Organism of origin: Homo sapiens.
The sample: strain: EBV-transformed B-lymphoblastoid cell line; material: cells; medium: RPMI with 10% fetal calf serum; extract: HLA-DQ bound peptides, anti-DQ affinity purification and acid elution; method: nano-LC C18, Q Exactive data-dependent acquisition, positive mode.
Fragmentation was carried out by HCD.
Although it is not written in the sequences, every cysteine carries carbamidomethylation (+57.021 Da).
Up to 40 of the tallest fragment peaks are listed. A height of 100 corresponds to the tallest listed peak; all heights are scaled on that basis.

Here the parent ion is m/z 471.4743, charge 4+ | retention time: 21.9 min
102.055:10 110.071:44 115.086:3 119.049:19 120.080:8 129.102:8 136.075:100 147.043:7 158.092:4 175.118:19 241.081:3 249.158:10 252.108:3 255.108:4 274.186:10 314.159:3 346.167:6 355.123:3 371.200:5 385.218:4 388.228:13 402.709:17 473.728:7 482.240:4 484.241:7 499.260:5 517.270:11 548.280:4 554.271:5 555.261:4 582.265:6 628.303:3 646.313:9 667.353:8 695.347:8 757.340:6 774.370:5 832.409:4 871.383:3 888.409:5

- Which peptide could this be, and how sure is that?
  YLDRYFHNQEENVR, 99%

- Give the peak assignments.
  136.075	immonium Y
110.071	immonium H
175.118	y1
388.228	y3
517.270	y4
249.158	a2
102.055	immonium E
274.186	y2
646.313	y5
120.080	immonium F
582.265	DRYF internal
757.340	y6-NH3
499.260	y4-H2O
888.409	y7
774.370	y6
371.200	y3-NH3
385.218	LDR internal
555.261	b8²⁺
548.280	b4
158.092	y1-NH3
628.303	y5-H2O
252.108	HN internal
871.383	y7-NH3

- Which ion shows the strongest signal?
  The ion at m/z 136.075 is immonium Y, corresponding to the immonium ion of tyrosine.

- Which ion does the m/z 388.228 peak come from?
  Identity of m/z 388.228: y3 - the last 3 residues (NVR), charge 1+.

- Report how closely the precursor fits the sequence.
  Error in ppm: -4.1 (calculated m/z 471.4762).